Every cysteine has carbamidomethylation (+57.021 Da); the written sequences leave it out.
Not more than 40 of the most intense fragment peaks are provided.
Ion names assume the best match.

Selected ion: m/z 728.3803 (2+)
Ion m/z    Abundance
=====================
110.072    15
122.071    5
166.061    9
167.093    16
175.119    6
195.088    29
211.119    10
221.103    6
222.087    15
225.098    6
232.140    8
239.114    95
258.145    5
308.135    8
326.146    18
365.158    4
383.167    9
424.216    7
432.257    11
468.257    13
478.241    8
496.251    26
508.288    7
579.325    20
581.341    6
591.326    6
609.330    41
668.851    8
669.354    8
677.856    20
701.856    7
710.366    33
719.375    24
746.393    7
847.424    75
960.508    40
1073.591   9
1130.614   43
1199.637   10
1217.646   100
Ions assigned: 175.119 y1 +R, 232.140 y2 +G, 432.257 y4 +SI, 579.325 y5 +F, 710.366 y6 +M, 847.424 y7 +H, 424.216 y7++, 960.508 y8 +I, 1073.591 y9 +L, 1130.614 y10 +G, 1217.646 y11 +S, 677.856 y12++ +H, 239.114 b2 +TH, 326.146 b3 +S, 383.167 b4 +G, 496.251 b5 +L, 609.330 b6 +I, 746.393 b7 +H, 1199.637 y11-H2O, 668.851 y12-H2O++, 221.103 b2-H2O, 308.135 b3-H2O, 365.158 b4-H2O, 478.241 b5-H2O, 591.326 b6-H2O, 211.119 a2, 468.257 a5, 581.341 a6, 719.375 parent-H2O++, 225.098 int(HS), 258.145 int(SGL), 110.072 immonium H, 669.354 y12-H2O++ isotope
Top candidate: THSGLIHMFSIGR, 99%
PTMs: none
Precursor error: +0.5 ppm
Intensity explained: 89%
Bonds covered: 11 of 12
Species: Homo sapiens
Stretches of unproven order: S10-I11

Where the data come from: The sample material stems from Homo sapiens. The proteins were cleaved with trypsin. Ions fragmented via HCD.